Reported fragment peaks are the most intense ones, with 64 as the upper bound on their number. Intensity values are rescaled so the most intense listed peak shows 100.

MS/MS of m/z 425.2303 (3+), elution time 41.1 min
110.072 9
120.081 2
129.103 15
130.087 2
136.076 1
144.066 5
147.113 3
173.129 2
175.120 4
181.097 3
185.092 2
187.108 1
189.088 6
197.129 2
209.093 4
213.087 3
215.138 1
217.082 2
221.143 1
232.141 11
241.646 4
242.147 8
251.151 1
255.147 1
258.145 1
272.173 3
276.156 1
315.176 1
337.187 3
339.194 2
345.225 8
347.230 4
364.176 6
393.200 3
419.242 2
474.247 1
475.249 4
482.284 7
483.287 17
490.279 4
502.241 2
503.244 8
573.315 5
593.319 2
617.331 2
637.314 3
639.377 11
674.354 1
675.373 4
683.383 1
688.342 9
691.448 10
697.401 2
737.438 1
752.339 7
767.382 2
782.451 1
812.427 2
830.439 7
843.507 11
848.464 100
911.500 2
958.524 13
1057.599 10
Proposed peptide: DTVDGQRILEK
Confidence in the match: 0.90
Molecular formula: C53H92N16O20; Monoisotopic mass: 1272.6674 Da; Error: +1.3 ppm; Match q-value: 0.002; Residues whose order the peaks leave open: D1-T2, G5-L9
Explained peaks:
110.072 9 unknown
120.081 2 unknown
129.103 15 y1-H2O
130.087 2 y1-NH3
136.076 1 unknown
144.066 5 unknown
147.113 3 y1
173.129 2 unknown
175.120 4 unknown
181.097 3 unknown
185.092 2 unknown
187.108 1 unknown
189.088 6 a2
197.129 2 unknown
209.093 4 unknown
213.087 3 unknown
215.138 1 unknown
217.082 2 b2
221.143 1 unknown
232.141 11 unknown
241.646 4 unknown
242.147 8 unknown
251.151 1 unknown
255.147 1 unknown
258.145 1 y2-H2O
272.173 3 unknown
276.156 1 y2
315.176 1 unknown
337.187 3 unknown
339.194 2 unknown
345.225 8 unknown
347.230 4 unknown
364.176 6 unknown
393.200 3 unknown
419.242 2 unknown
474.247 1 unknown
475.249 4 unknown
482.284 7 unknown
483.287 17 unknown
490.279 4 unknown
502.241 2 unknown
503.244 8 unknown
573.315 5 unknown
593.319 2 unknown
617.331 2 unknown
637.314 3 unknown
639.377 11 unknown
674.354 1 unknown
675.373 4 unknown
683.383 1 unknown
688.342 9 unknown
691.448 10 unknown
697.401 2 unknown
737.438 1 unknown
752.339 7 unknown
767.382 2 unknown
782.451 1 unknown
812.427 2 unknown
830.439 7 unknown
843.507 11 y7
848.464 100 unknown
911.500 2 unknown
958.524 13 y8
1057.599 10 y9

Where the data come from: Sample: Homo sapiens. Recorded for this sample: extract: MHC class I immunoprecipitated peptides. Keep in mind that nobody digested this sample with a protease before measuring it. Acquisition instrument: orbitrap.